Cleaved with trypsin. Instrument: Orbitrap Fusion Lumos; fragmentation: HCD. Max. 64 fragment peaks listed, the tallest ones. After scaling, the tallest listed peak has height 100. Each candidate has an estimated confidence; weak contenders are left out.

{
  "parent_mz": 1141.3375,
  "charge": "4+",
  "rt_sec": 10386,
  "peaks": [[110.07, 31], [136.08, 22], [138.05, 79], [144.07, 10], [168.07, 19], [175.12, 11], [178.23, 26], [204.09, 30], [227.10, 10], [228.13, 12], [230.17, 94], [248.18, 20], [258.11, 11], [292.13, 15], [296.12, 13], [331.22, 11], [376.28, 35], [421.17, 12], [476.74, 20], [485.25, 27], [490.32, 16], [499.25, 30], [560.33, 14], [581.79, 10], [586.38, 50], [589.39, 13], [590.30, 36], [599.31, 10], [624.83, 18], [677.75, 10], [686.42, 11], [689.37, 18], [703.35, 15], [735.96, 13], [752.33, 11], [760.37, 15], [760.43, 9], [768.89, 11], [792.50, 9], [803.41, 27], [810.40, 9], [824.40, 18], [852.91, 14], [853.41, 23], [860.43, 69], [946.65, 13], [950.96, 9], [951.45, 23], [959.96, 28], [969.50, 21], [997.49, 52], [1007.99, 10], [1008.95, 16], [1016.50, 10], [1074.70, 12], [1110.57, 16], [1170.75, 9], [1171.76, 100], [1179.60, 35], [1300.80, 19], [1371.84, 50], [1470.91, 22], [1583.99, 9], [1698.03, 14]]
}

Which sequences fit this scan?
- [TMT6plex]-TTQENGHIS[Phospho]PENQGVDITTYQELNLVAEPQK[TMT6plex]VNK[TMT6plex] | 99%

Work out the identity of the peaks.
- imm. H, 110.07
- imm. Y, 136.08
- int PE, 227.10
- int LN, 228.13
- intact tag, 230.17
- int QE, 258.11
- int YQ, 292.13
- b1, 331.22
- y1, 376.28
- int YQE, 421.17
- y2, 490.32
- b7 2+, 499.25
- b3, 560.33
- y6 2+, 586.38
- y3, 589.39
- b9-H3PO4 2+, 590.30
- y8 2+, 686.42
- b4, 689.37
- b11-H3PO4 2+, 703.35
- y9 2+, 735.96
- b11 2+, 752.33
- b12-H3PO4 2+, 760.37
- y10 2+, 792.50
- b5, 803.41
- b13-H3PO4 2+, 824.40
- b14-H3PO4 2+, 852.91
- b14-H3PO4 2+ isotope, 853.41
- b6, 860.43
- y4, 946.65
- b16-H3PO4 2+, 959.96
- a7, 969.50
- b7, 997.49
- b16 2+, 1008.95
- b17-H3PO4 2+, 1016.50
- y5, 1074.70
- b8, 1110.57
- y6, 1171.76
- b9-H3PO4, 1179.60
- y7, 1300.80
- y8, 1371.84
- y9, 1470.91
- y10, 1583.99
- y11, 1698.03

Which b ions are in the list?
b1, b3, b4, b5, b6, b7, b8, b11 and b16.

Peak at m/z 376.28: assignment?
The peak at m/z 376.28 belongs to y1, i.e. the last residue (K), charge 1+.